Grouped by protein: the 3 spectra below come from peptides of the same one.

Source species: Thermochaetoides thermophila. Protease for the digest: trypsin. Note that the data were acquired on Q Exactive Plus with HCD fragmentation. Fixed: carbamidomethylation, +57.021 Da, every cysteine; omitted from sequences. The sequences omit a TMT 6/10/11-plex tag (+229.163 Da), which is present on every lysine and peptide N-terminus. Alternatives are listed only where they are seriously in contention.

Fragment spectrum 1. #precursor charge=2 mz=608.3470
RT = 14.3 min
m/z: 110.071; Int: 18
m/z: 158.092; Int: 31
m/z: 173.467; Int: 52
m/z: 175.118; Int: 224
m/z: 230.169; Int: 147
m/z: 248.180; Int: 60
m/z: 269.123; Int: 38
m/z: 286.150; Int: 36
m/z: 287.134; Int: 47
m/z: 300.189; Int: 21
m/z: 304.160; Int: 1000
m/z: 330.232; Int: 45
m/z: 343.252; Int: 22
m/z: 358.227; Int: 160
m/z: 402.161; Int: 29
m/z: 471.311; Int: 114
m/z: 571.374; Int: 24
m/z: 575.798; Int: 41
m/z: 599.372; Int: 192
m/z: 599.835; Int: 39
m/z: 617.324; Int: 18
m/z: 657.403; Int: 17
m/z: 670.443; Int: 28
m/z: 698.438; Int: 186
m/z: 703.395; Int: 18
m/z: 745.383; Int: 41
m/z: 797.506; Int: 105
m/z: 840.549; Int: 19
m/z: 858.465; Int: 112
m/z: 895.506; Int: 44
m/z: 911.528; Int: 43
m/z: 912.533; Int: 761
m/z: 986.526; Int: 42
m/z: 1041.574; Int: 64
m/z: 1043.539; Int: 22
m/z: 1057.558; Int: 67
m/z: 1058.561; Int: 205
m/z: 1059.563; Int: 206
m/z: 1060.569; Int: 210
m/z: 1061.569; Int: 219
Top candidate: QLQVVDER - very strong
Matched peaks:
m/z: 110.071; Int: 18 "?"
m/z: 158.092; Int: 31 "y1-NH3"
m/z: 173.467; Int: 52 "?"
m/z: 175.118; Int: 224 "y1"
m/z: 230.169; Int: 147 "intact tag"
m/z: 248.180; Int: 60 "?"
m/z: 269.123; Int: 38 "?"
m/z: 286.150; Int: 36 "y2-H2O"
m/z: 287.134; Int: 47 "y2-NH3"
m/z: 300.189; Int: 21 "?"
m/z: 304.160; Int: 1000 "y2"
m/z: 330.232; Int: 45 "a1"
m/z: 343.252; Int: 22 "?"
m/z: 358.227; Int: 160 "b1"
m/z: 402.161; Int: 29 "y3-NH3"
m/z: 471.311; Int: 114 "b2"
m/z: 571.374; Int: 24 "a3"
m/z: 575.798; Int: 41 "?"
m/z: 599.372; Int: 192 "b3"
m/z: 599.835; Int: 39 "precursor-NH3(2+)"
m/z: 617.324; Int: 18 "y5"
m/z: 657.403; Int: 17 "?"
m/z: 670.443; Int: 28 "a4"
m/z: 698.438; Int: 186 "b4"
m/z: 703.395; Int: 18 "?"
m/z: 745.383; Int: 41 "y6"
m/z: 797.506; Int: 105 "b5"
m/z: 840.549; Int: 19 "?"
m/z: 858.465; Int: 112 "y7"
m/z: 895.506; Int: 44 "b6-NH3"
m/z: 911.528; Int: 43 "?"
m/z: 912.533; Int: 761 "b6"
m/z: 986.526; Int: 42 "?"
m/z: 1041.574; Int: 64 "b7"
m/z: 1043.539; Int: 22 "?"
m/z: 1057.558; Int: 67 "?"
m/z: 1058.561; Int: 205 "?"
m/z: 1059.563; Int: 206 "?"
m/z: 1060.569; Int: 210 "?"
m/z: 1061.569; Int: 219 "?"

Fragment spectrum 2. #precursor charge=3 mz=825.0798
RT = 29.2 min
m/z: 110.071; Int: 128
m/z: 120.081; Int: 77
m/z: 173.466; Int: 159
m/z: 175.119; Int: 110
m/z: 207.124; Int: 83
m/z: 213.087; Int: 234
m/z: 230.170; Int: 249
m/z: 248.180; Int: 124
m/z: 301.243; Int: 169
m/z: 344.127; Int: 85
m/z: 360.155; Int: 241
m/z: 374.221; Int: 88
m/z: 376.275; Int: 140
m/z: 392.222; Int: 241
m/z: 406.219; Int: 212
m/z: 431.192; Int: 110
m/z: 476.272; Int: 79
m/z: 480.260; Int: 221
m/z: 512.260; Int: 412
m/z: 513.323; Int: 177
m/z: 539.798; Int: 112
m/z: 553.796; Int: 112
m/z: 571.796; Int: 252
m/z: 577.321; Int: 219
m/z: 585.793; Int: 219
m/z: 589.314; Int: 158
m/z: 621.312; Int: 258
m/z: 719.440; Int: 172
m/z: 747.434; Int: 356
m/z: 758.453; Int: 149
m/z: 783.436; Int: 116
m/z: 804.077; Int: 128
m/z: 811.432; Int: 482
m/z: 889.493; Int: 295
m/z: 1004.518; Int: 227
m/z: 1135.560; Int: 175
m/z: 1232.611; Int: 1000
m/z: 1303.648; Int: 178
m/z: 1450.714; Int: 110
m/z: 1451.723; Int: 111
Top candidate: VM(+15.99)TPHPDFAPMDMSIQAALR - very strong
Matched peaks:
m/z: 110.071; Int: 128 "imm(H)"
m/z: 120.081; Int: 77 "imm(F)"
m/z: 173.466; Int: 159 "?"
m/z: 175.119; Int: 110 "y1"
m/z: 207.124; Int: 83 "?"
m/z: 213.087; Int: 234 "int PD"
m/z: 230.170; Int: 249 "intact tag"
m/z: 248.180; Int: 124 "?"
m/z: 301.243; Int: 169 "a1"
m/z: 344.127; Int: 85 "int PMD"
m/z: 360.155; Int: 241 "int PDF"
m/z: 374.221; Int: 88 "?"
m/z: 376.275; Int: 140 "?"
m/z: 392.222; Int: 241 "?"
m/z: 406.219; Int: 212 "b5(2+)"
m/z: 431.192; Int: 110 "int PDFA"
m/z: 476.272; Int: 79 "b2"
m/z: 480.260; Int: 221 "?"
m/z: 512.260; Int: 412 "b7(2+)"
m/z: 513.323; Int: 177 "b3-CH4SO"
m/z: 539.798; Int: 112 "?"
m/z: 553.796; Int: 112 "?"
m/z: 571.796; Int: 252 "?"
m/z: 577.321; Int: 219 "b3"
m/z: 585.793; Int: 219 "b8(2+)"
m/z: 589.314; Int: 158 "?"
m/z: 621.312; Int: 258 "b9(2+)"
m/z: 719.440; Int: 172 "?"
m/z: 747.434; Int: 356 "b5-CH4SO"
m/z: 758.453; Int: 149 "y7"
m/z: 783.436; Int: 116 "a5"
m/z: 804.077; Int: 128 "?"
m/z: 811.432; Int: 482 "b5"
m/z: 889.493; Int: 295 "y8"
m/z: 1004.518; Int: 227 "y9"
m/z: 1135.560; Int: 175 "y10"
m/z: 1232.611; Int: 1000 "y11"
m/z: 1303.648; Int: 178 "y12"
m/z: 1450.714; Int: 110 "y13"
m/z: 1451.723; Int: 111 "y13 13C"

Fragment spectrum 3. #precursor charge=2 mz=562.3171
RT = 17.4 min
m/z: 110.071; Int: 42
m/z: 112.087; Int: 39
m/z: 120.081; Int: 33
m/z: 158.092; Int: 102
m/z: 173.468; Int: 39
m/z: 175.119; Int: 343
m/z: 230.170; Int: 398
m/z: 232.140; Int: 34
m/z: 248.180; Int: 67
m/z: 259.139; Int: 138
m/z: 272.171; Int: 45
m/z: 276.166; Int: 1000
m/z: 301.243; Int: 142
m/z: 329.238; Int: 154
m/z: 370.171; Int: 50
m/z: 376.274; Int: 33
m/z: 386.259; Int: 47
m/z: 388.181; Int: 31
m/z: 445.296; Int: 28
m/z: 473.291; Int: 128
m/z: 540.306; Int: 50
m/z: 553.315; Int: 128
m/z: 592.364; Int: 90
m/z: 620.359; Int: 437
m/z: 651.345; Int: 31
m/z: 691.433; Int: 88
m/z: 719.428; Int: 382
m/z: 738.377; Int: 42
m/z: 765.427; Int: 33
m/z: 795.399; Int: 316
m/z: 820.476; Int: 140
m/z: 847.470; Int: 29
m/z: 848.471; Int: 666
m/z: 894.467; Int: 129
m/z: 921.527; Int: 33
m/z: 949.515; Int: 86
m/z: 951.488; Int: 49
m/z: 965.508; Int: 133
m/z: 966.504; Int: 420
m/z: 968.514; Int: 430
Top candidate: VGSFVETR - very strong
Matched peaks:
m/z: 110.071; Int: 42 "?"
m/z: 112.087; Int: 39 "imm(R-NH3)"
m/z: 120.081; Int: 33 "imm(F)"
m/z: 158.092; Int: 102 "y1-NH3"
m/z: 173.468; Int: 39 "?"
m/z: 175.119; Int: 343 "y1"
m/z: 230.170; Int: 398 "intact tag"
m/z: 232.140; Int: 34 "?"
m/z: 248.180; Int: 67 "?"
m/z: 259.139; Int: 138 "y2-NH3"
m/z: 272.171; Int: 45 "?"
m/z: 276.166; Int: 1000 "y2"
m/z: 301.243; Int: 142 "a1"
m/z: 329.238; Int: 154 "b1"
m/z: 370.171; Int: 50 "?"
m/z: 376.274; Int: 33 "?"
m/z: 386.259; Int: 47 "b2"
m/z: 388.181; Int: 31 "y3-NH3"
m/z: 445.296; Int: 28 "a3"
m/z: 473.291; Int: 128 "b3"
m/z: 540.306; Int: 50 "?"
m/z: 553.315; Int: 128 "precursor-H2O(2+)"
m/z: 592.364; Int: 90 "a4"
m/z: 620.359; Int: 437 "b4"
m/z: 651.345; Int: 31 "y5"
m/z: 691.433; Int: 88 "a5"
m/z: 719.428; Int: 382 "b5"
m/z: 738.377; Int: 42 "y6"
m/z: 765.427; Int: 33 "?"
m/z: 795.399; Int: 316 "y7"
m/z: 820.476; Int: 140 "a6"
m/z: 847.470; Int: 29 "?"
m/z: 848.471; Int: 666 "b6"
m/z: 894.467; Int: 129 "?"
m/z: 921.527; Int: 33 "a7"
m/z: 949.515; Int: 86 "b7"
m/z: 951.488; Int: 49 "?"
m/z: 965.508; Int: 133 "?"
m/z: 966.504; Int: 420 "?"
m/z: 968.514; Int: 430 "?"

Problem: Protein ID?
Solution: Putative 40S ribosomal protein (CTHT_0018890, G0S2Y0, Chaetomium thermophilum).

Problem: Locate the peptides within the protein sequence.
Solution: VMTPHPDFAPMDMSIQAALR (321-340), VGSFVETR (808-815), QLQVVDER (937-944).

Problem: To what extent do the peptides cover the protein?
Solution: 36 of 1118 residues (3%).